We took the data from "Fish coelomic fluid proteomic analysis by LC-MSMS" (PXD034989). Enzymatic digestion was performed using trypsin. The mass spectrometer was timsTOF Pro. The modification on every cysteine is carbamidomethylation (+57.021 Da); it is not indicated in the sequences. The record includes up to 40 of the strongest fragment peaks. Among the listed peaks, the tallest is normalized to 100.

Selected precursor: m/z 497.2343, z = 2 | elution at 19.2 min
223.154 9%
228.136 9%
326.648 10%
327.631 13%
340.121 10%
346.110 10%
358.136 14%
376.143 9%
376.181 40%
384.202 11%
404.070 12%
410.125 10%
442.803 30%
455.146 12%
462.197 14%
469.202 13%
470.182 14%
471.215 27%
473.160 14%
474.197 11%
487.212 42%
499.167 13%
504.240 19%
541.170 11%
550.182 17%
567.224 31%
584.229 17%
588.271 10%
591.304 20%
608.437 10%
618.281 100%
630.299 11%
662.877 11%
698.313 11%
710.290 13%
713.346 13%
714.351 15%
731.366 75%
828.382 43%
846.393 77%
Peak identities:
504.240 → y4+
731.366 → y6+
846.393 → y7+
376.181 → b3+
618.281 → b5+
487.212 → y4-NH3+
828.382 → y7-H2O+
228.136 → int. LN
358.136 → int. NQD
471.215 → int. DLNQ
Possible sequences: {"FDLNQDNK": 0.50, "FDINQDNK": 0.50}